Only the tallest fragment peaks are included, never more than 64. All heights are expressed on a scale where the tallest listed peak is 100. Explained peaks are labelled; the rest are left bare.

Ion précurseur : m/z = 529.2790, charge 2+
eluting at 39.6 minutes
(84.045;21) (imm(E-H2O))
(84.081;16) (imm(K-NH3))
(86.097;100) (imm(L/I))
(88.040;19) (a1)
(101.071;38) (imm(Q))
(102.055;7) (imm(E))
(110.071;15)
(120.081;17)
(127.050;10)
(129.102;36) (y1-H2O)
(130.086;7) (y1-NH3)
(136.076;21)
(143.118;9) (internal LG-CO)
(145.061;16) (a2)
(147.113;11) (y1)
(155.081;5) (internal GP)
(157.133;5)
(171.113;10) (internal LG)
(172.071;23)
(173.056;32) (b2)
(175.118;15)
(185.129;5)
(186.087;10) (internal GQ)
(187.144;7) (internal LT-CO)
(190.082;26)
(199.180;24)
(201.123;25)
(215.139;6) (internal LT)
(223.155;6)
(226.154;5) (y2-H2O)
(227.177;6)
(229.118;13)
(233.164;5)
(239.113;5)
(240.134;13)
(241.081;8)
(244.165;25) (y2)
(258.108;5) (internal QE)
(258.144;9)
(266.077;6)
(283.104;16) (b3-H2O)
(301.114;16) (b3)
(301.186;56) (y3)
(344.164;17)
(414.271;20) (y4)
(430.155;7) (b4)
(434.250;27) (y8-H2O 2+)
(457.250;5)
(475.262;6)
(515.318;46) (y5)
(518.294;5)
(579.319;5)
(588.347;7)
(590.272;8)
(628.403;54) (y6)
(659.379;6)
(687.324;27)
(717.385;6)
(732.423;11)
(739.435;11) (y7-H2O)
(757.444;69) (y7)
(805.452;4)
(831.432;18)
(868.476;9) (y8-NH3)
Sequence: DGQELTLGPK
Confidence in the match: very high
Next best: nothing close
Modifications: none; Formula: C45H76N12O17; Calculated mass: 1056.5451 Da; Precursor error: -1.6 ppm; Intensity explained: 65%; Bonds covered: 8 of 9; Organism: Mus musculus; Neutral mass: 1056.543 Da

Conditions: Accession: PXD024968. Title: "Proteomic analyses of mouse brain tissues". The sample was sourced from Mus musculus. Enzyme used for proteolysis: trypsin. The peptide ions were fragmented by HCD; the mass spectrometer was Q Exactive HF.